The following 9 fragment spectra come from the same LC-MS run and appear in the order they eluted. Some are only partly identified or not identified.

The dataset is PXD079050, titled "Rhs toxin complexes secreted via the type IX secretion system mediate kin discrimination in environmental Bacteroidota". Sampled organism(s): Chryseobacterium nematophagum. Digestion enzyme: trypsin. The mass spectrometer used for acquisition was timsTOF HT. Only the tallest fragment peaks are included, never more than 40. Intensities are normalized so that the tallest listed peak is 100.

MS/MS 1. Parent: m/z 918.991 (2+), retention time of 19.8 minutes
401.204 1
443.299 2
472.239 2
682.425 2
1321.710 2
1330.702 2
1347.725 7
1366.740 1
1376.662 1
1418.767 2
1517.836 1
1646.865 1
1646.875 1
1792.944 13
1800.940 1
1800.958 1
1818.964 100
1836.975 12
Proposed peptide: TAEVATT(-18.01)PATTEPAAPAKK
Confidence: 0.10
Alternative assignments: TAEVAT(-18.01)TPATTEPAAPAKK, probability 0.10; TAEVATTPAT(-18.01)TEPAAPAKK, probability 0.10; TAEVATTPATT(-18.01)EPAAPAKK, probability 0.10
These differ only in where the modification sits.
Neutral mass: 1835.967 Da
Labelled peaks under the best match: 443.30 = y4, 682.43 = y7, 401.20 = b4, 472.24 = b5, 1347.73 = y14-H2O, 1418.77 = y15-H2O, 1517.84 = y16-H2O, 1646.88 = y17-H2O, 1376.66 = b15-H2O, 1836.98 = precursor

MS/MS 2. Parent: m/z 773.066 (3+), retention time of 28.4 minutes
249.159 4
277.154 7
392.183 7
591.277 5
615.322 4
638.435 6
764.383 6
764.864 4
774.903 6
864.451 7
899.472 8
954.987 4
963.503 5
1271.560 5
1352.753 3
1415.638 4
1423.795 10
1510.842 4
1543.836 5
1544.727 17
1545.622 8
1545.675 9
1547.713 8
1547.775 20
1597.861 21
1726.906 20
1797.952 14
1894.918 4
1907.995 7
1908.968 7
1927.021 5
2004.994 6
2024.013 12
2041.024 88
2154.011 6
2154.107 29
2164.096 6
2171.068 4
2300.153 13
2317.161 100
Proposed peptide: YLDQAESSAGKDN(+0.98)GEIHLLKK
Confidence: 0.80
Neutral mass: 2316.176 Da
Labelled peaks: 638.44 = y5, 1352.75 = y12, 1423.80 = y13, 1510.84 = y14, 1597.86 = y15, 1726.91 = y16, 1797.95 = y17, 899.47 = y17++, 963.50 = y18++, 2041.02 = y19, 2154.11 = y20, 277.15 = b2, 392.18 = b3, 591.28 = b5, 2171.07 = b20, 1908.00 = y18-H2O, 1908.97 = y18-NH3, 954.99 = y18-NH3++, 2024.01 = y19-NH3, 249.16 = a2, 2317.16 = precursor

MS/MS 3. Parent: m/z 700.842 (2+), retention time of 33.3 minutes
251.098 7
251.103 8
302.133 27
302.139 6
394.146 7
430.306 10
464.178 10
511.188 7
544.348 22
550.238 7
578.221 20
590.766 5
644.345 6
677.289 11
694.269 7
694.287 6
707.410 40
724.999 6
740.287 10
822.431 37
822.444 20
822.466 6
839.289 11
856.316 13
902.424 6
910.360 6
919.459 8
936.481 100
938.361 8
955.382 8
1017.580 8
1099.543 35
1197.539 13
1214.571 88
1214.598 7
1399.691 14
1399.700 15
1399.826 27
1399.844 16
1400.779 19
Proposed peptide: SVDYNDYNAVIK
Confidence: 0.99
Calculated monoisotopic mass: 1399.6620 Da
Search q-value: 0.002
Neutral mass: 1399.669 Da
Residues the ladder does not order: S1-V2, A9-K12
Labelled peaks: 430.31 = y4, 544.35 = y5, 707.41 = y6, 822.43 = y7, 936.48 = y8, 1099.54 = y9, 1214.57 = y10, 302.13 = b3, 694.27 = b6, 919.46 = y8-NH3, 1197.54 = y10-NH3, 464.18 = internal DYNA

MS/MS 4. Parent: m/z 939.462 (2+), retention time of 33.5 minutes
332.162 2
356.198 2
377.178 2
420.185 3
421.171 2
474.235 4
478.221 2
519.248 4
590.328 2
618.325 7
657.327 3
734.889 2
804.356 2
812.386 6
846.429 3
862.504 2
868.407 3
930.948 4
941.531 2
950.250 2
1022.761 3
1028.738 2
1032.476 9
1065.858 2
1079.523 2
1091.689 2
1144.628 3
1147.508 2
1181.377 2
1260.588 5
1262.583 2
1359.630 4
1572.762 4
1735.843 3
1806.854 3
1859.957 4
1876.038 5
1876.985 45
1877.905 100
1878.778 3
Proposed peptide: AAYNVVLDGYHEQN(+0.98)GVK
Confidence: 0.60
Alternative assignments: AAYNVVLDGYHEQ(+0.98)NGVK, probability 0.25
These differ only in where the modification sits.
Neutral mass: 1876.909 Da
Labelled peaks under the best match: 812.39 = y7, 1032.48 = y9, 1147.51 = y10, 1260.59 = y11, 1359.63 = y12, 1572.76 = y14, 1735.84 = y15, 868.41 = y15++, 1806.85 = y16, 420.19 = b4, 519.25 = b5, 618.33 = b6, 846.43 = b8, 657.33 = y6-H2O, 590.33 = a6, 930.95 = precursor-NH3++, 1877.91 = precursor, 377.18 = internal YNV

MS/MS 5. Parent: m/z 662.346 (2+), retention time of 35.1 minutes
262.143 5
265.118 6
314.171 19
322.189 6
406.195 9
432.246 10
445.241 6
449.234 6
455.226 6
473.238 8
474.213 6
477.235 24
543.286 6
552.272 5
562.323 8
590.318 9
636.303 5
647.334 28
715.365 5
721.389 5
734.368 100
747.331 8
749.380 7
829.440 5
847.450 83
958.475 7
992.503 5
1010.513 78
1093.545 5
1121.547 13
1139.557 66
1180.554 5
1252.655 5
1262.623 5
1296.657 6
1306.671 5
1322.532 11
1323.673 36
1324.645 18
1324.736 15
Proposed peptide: ALEYLSSQGLKD
Confidence: 0.99
Calculated monoisotopic mass: 1322.6718 Da
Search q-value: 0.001
Neutral mass: 1322.677 Da
Residues the ladder does not order: A1-L2, S7-Q8, G9-L10, K11-D12
Labelled peaks: 262.14 = y2, 432.25 = y4, 647.33 = y6, 734.37 = y7, 847.45 = y8, 1010.51 = y9, 1139.56 = y10, 314.17 = b3, 477.24 = b4, 590.32 = b5, 829.44 = y8-H2O, 992.50 = y9-H2O, 1121.55 = y10-H2O, 562.32 = a5, 1323.67 = precursor, 406.20 = internal LEY

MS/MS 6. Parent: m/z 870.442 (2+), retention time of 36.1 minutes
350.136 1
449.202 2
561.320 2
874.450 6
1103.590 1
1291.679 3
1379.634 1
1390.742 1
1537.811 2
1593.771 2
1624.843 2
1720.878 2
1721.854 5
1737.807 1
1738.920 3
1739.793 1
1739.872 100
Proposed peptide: DSFVSTTKPTDEAITK
Confidence: 0.99
Calculated monoisotopic mass: 1738.8625 Da
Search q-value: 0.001
Neutral mass: 1738.869 Da
Residues the ladder does not order: S5-T6, T7-K8, P9-D11, E12-A13, I14-T15
Labelled peaks: 561.32 = y5, 874.45 = y8, 1103.59 = y10, 1291.68 = y12, 1390.74 = y13, 1537.81 = y14, 1624.84 = y15, 350.14 = b3, 449.20 = b4, 1379.63 = b13, 1593.77 = b15, 1739.87 = precursor

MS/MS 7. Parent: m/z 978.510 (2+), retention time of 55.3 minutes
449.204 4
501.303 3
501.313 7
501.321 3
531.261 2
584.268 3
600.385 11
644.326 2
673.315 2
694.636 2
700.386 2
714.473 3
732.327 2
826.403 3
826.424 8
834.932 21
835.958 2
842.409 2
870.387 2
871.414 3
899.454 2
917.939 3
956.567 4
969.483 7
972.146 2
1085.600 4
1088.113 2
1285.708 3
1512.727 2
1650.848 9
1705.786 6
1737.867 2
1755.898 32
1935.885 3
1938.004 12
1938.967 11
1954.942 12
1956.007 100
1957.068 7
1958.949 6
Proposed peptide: SLSPDGNSIQ(+0.98)NEIVNVIR
Confidence: 0.85
Calculated monoisotopic mass: 1954.9960 Da
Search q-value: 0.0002
Neutral mass: 1955.005 Da
Residues the ladder does not order: S1-L2, P4-G6, S8-I9, N11-I13, N15-R18
Labelled peaks: 501.31 = y4, 600.39 = y5, 956.57 = y8, 1085.60 = y9, 1285.71 = y11, 700.39 = y12++, 834.93 = y15++, 1755.90 = y16, 871.41 = b9, 1650.85 = y15-H2O, 826.42 = y15-NH3++, 1737.87 = y16-H2O, 1956.01 = precursor, 584.27 = internal PDGNSI

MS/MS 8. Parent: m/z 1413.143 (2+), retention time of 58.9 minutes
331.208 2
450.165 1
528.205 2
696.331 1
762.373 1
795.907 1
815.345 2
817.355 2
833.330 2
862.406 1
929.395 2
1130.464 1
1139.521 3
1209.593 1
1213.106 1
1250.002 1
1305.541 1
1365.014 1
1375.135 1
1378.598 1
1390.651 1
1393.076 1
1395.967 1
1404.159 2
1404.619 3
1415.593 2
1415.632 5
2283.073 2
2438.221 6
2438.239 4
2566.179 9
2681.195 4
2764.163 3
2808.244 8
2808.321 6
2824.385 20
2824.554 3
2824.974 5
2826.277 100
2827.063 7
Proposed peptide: GSNPGDASFINVYDNFTYTVSDEGVR picked at isotope +1
Confidence: 0.55
Neutral mass: 2824.271 Da (M+1 peak)
Labelled peaks: 331.21 = y3, 2566.18 = y23, 528.21 = b6, 833.33 = b9, 1375.14 = y25-H2O++, 815.35 = b9-H2O, 929.40 = b10-NH3

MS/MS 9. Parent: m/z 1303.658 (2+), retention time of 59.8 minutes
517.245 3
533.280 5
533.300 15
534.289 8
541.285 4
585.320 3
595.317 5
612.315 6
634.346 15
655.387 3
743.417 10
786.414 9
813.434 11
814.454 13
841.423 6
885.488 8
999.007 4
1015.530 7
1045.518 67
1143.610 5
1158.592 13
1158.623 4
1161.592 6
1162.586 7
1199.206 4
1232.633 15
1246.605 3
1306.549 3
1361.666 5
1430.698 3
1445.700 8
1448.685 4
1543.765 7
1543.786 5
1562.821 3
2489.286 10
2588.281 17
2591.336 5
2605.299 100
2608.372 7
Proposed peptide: MVNATLLAAEFAQ(+0.98)SLPANETPSTTK
Confidence: 0.85
Calculated monoisotopic mass: 2605.2945 Da
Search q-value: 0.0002
Neutral mass: 2605.301 Da
Residues the ladder does not order: M1-T5, E10-F11, P16-E19, P21-K25
Labelled peaks: 533.30 = y5, 634.35 = y6, 1045.52 = y10, 1158.59 = y11, 1445.70 = y14, 517.25 = b5, 743.42 = b7, 814.45 = b8, 885.49 = b9, 1161.59 = b11, 1232.63 = b12, 1361.67 = b13, 1448.69 = b14, 612.32 = b6-H2O, 1430.70 = b14-H2O, 1543.79 = b15-H2O, 1162.59 = b11 13C